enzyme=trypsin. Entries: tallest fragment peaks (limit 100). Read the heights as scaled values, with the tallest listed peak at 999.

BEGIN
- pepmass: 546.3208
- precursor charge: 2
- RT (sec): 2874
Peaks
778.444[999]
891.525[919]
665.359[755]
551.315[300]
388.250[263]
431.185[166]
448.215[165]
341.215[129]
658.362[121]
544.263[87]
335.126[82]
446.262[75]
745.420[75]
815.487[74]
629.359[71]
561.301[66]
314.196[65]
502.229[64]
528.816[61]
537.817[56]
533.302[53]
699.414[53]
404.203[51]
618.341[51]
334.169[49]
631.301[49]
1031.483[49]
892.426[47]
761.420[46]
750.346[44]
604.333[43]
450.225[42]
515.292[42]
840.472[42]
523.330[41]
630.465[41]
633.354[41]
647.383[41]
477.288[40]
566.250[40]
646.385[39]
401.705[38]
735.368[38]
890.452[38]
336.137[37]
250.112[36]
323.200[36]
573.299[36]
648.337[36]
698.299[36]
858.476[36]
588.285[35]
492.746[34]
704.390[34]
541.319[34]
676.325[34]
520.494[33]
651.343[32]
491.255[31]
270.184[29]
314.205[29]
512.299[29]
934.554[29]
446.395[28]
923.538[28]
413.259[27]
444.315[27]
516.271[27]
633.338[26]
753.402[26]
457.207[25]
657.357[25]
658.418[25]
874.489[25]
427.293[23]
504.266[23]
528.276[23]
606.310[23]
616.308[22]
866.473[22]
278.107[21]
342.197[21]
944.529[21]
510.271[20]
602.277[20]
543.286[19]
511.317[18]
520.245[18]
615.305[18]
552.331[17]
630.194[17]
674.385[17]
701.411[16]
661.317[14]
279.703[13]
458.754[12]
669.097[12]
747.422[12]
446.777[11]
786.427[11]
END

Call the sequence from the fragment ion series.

Precursor m/z 546.3208 at 2+ works out to 1090.627 Da neutral mass.

Reading from the C-terminal end, the y series starts at water plus a proton (19.018):
y? 388.250: +369.232 = a gap (residues unknown)
y? 551.315: +163.065 = Y
y? 665.359: +114.044 = N
y? 778.444: +113.085 = L/I
y? 891.525: +113.081 = L/I
Difference between MH+ and the last y ion: 200.11 = a mass that would fit L/I + S, or T + V

b series (read from the N-terminus; start 1.007, a proton):
b? 314.205: +313.198 = a gap (residues unknown)
b? 427.293: +113.088 = L/I
b? 704.390: +277.097 = a mass that would fit N + Y
b? 761.420: +57.030 = G
b? 874.489: +113.069 = L/I
Taking water and the last b ion from MH+ leaves 199.13 = a mass that would fit A + K

The steps fix [200.11 Da]LLNYGL[199.13 Da], where a mass stands for residues that they leave open. Leu and Ile weigh the same, so both are written L.

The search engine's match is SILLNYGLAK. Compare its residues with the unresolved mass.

200.11 = SI (calculated 200.116)
199.13 = AK (calculated 199.132)
Peptide mass: 1090.639 Da (calculated).

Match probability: 99%
Peaks accounted for:
- y(4), 388.250
- y(5), 551.315
- y(6), 665.359
- y(7), 778.444
- y(8), 891.525
- y(8)^2, 446.262
- b(3), 314.205
- b(4), 427.293
- b(6), 704.390
- b(7), 761.420
- b(8), 874.489
- y(6)-NH3, 648.337
- b(5)-H2O, 523.330
- precursor-NH3^2, 537.817
- internal-LLN, 341.215
- internal-LNYG, 448.215